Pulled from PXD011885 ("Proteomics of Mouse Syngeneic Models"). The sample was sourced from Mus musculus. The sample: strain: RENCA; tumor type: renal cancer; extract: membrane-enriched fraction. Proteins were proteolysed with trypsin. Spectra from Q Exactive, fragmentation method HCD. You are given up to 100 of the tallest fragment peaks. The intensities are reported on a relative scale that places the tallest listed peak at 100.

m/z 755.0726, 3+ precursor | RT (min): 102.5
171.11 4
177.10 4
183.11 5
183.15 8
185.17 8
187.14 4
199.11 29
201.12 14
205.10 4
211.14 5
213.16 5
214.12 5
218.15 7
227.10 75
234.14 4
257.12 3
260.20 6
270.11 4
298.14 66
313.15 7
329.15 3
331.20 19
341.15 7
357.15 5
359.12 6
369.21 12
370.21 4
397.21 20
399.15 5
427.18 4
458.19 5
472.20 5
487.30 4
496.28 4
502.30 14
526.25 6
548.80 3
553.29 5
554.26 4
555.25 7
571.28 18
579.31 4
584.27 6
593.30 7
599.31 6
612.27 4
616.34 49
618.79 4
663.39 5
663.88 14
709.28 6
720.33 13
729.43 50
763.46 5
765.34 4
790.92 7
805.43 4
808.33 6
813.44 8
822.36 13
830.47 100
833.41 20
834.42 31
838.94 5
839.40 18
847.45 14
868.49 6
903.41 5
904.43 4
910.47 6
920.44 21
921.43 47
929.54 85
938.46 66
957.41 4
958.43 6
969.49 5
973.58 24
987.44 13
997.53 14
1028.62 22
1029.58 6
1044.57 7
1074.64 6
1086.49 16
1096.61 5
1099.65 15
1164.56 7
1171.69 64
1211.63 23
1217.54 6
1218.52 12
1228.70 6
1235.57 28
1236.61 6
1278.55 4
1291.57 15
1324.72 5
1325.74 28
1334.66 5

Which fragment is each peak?
171.11 [int(AV)] | 183.11 [int(VT-18)] | 185.17 [a(2)] | 199.11 [int(PE-28)] | 201.12 [int(VT)] | 213.16 [b(2)] | 227.10 [int(PE)] | 260.20 [y(2)] | 298.14 [int(PEA)] | 357.15 [int(NNQ)] | 359.12 [int(DGEG)] | 397.21 [int(VPEA)] | 399.15 [int(PDGE)] | 502.30 [y(4)] | 555.25 [int(PDGEGV)] | 599.31 [y(5)-17] | 616.34 [y(5)] | 663.39 [y(12)^2] | 729.43 [y(6)] | 765.34 [b(8)-17] | 813.44 [y(7)-17] | 822.36 [b(9)-17] | 830.47 [y(7)] | 839.40 [b(9)] | 910.47 [a(10)] | 920.44 [b(10)-18] | 921.43 [b(10)-17] | 929.54 [y(8)] | 938.46 [b(10)] | 1028.62 [y(9)] | 1099.65 [y(10)] | 1164.56 [b(12)] | 1228.70 [y(11)] | 1235.57 [b(13)] | 1325.74 [y(12)] | 1334.66 [b(14)]

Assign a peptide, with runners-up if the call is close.
VLNGPDGEGVPEAVVTLNNQIK [firm, 99%]